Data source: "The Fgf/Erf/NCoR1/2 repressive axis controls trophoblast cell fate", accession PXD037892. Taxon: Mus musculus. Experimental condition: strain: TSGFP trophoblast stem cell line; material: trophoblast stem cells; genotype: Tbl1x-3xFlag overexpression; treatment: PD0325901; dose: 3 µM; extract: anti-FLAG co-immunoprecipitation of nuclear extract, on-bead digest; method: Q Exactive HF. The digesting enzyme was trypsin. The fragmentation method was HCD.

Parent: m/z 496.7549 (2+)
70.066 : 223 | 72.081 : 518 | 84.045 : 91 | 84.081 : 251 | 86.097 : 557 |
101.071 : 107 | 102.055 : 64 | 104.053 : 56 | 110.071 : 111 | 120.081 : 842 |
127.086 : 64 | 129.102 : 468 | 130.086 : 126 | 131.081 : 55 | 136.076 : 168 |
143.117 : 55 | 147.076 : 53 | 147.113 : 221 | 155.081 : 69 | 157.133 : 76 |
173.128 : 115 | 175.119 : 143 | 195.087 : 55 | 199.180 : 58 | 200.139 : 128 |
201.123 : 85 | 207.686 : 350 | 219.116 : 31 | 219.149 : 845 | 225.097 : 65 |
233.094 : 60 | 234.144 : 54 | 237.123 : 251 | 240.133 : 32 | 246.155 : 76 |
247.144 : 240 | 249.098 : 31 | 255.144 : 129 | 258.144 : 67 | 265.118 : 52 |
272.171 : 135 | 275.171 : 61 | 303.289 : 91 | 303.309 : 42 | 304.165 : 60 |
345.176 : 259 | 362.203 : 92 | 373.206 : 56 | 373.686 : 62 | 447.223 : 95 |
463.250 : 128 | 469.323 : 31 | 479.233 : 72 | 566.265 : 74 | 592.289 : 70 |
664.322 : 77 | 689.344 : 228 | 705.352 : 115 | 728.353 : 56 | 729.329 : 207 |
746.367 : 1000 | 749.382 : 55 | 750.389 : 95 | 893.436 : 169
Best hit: VFGPETSQK, confident, 99%
Elemental formula: C44H69N11O15; Monoisotopic mass: 991.4975 Da; Explained intensity: 62%; Protein match: Kinesin-like protein KIF20B (Kif20b, Q80WE4); Protein's organism: Mus musculus; Residues whose order the peaks leave open: none
Ion assignments:
ion	m/z
imm P	70.066
imm V	72.081
imm E-H2O	84.045
imm K-NH3	84.081
imm Q	101.071
imm E	102.055
imm F	120.081
GP-CO internal	127.086
y_1-H2O	129.102
y_1-NH3	130.086
y_1	147.113
GP internal	155.081
a_2	219.149
b_2	247.144
y_2-NH3	258.144
y_2	275.171
b_3	304.165
y_6²⁺	345.176
y_3	362.203
y_7²⁺	373.686
y_8²⁺	447.223
y_4	463.250
y_5	592.289
y_6	689.344
y_7-H2O	728.353
y_7	746.367
y_8	893.436